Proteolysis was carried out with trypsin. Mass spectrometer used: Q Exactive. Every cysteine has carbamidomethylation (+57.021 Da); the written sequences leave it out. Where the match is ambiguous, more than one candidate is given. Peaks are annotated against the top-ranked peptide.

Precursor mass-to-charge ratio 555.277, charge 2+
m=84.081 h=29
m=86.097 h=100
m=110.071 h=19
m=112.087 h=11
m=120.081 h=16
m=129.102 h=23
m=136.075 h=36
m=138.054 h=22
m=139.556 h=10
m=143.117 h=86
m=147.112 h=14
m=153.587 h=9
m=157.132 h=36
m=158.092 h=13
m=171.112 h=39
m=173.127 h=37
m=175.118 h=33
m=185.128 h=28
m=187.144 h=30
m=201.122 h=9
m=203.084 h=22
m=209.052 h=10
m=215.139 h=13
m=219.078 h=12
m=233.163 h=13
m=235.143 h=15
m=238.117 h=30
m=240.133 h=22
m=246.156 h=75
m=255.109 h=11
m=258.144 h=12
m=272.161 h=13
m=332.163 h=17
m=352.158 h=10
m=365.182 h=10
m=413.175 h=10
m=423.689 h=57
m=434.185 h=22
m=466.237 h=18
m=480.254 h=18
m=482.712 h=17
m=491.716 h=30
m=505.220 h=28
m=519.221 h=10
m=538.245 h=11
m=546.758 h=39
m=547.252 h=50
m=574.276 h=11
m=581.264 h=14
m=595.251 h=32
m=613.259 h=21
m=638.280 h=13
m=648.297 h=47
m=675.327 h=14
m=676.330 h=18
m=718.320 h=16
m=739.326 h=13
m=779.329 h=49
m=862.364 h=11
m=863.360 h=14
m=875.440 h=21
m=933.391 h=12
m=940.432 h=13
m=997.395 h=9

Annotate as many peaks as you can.
y_1 +K = 147.112, y_3 +M[Oxidation]A = 365.182, y_6 +GTD = 638.280, y_7 +T = 739.326, b_2 +AV = 171.112, b_3 +S = 258.144, y_1-H2O = 129.102, y_2-NH3 = 201.122, y_7-CH4SO = 675.327, y_9-CH4SO = 875.440, b_3-H2O = 240.133, a_2 = 143.117, internal LTG = 272.161, immonium K-NH3 = 84.081, immonium L/I = 86.097

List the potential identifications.
  AVSLTGTDM[Oxidation]AK (near certain, 99%)

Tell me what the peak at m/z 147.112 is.
The peak at m/z 147.112 is y_1: the last residue (K), charge 1+.

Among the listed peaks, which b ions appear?
b2 and b3.

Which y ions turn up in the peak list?
y1, y3, y6 and y7.